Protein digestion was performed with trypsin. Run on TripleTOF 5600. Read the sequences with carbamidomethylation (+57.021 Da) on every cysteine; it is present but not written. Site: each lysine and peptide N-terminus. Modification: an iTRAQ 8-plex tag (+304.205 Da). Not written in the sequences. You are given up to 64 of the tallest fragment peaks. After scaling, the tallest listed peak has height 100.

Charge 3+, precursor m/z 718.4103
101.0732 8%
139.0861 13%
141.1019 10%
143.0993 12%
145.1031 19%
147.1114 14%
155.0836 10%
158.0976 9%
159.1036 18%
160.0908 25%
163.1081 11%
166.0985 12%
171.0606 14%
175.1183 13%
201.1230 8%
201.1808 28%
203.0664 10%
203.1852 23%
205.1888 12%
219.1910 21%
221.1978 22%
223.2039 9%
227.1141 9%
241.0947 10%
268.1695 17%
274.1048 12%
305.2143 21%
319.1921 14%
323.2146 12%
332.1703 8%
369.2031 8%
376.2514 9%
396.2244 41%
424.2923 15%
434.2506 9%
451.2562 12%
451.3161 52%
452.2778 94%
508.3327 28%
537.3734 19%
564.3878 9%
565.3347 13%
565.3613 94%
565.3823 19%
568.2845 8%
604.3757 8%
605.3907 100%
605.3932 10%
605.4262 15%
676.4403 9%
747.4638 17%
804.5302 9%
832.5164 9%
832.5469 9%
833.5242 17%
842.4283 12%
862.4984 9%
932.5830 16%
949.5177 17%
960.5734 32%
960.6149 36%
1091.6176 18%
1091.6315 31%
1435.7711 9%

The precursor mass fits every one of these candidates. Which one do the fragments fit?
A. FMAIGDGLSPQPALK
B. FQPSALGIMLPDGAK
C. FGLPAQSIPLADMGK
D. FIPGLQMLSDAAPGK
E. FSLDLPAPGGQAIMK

Choice D (FIPGLQMLSDAAPGK).

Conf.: 99%
Identified fragments: 451.3161 is y1, 508.3327 is y2, 605.3932 is y3, 747.4638 is y5, 862.4984 is y6, 949.5177 is y7, 452.2778 is b1, 565.3613 is b2, 832.5164 is b5, 960.5734 is b6, 1091.6176 is b7, 537.3734 is a2, 932.5830 is a6, 396.2244 is PGLQ internal